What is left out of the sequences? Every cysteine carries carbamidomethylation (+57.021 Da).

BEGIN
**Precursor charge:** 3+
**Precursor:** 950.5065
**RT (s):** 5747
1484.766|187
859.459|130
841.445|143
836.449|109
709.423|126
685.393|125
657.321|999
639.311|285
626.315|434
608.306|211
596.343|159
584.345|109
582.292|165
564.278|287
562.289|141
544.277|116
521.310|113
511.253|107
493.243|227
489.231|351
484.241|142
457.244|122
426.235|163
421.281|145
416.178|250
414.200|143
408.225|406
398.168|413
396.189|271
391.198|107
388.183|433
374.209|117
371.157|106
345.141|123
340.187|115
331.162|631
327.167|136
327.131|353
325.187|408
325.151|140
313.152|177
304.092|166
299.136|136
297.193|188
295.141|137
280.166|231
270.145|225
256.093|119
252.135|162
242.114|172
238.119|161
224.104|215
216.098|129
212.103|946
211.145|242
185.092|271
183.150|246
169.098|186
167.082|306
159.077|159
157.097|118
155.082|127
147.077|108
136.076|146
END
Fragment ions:
* 136.076 = immonium Y
* 147.077 = y2
* 159.077 = a2
* 216.098 = y3-18
* 224.104 = internal-GPS-18
* 242.114 = internal-GPS
* 252.135 = internal-PAT-18
* 256.093 = b3-18
* 270.145 = internal-PAT
* 313.152 = y4-18
* 325.187 = internal-LPN
* 327.131 = b4-18
* 327.167 = internal-SAAP
* 331.162 = y4
* 345.141 = b4
* 374.209 = internal-PLY
* 388.183 = y5
* 398.168 = b5-18
* 416.178 = b5
* 421.281 = internal-PLPL
* 426.235 = internal-PNIT
* 489.231 = y6
* 511.253 = internal-PATGPS
* 562.289 = internal-PLYTS
* 584.345 = internal-PLPLY
* 596.343 = internal-PNITLG
* 608.306 = b7-18
* 626.315 = b7
* 639.311 = y8-18
* 657.321 = y8
* 685.393 = internal-PLPLYT
* 836.449 = b9
* 1484.766 = b15
Candidate peptides: {"EGSAAPLPLYTSPSLPNITLGLPATGPSAG": "very likely"}
Elemental formula: C128H205N31O42 | Calculated mass: 2848.4858 Da | Error: +4.1 ppm | Bonds covered: 10 of 29 | Source protein: Histone deacetylase 4 (HDAC4, P56524) | Organism: Homo sapiens | Measured neutral mass: 2848.498 Da | Cleavage: one end was not made by the enzyme

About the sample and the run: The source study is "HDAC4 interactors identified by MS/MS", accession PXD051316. Source organism: Homo sapiens. The sample: strain: SK-LMS-1; material: cell lysate; genotype: HDAC4-GFP expression; treatment: HDAC4-GFP pull-down (GFP-Trap beads); extract: immunoprecipitate, in-gel trypsin digest; method: nano LC-MS/MS, Top20 data-dependent acquisition. The enzyme used for digestion was trypsin. MS/MS fragmentation: HCD.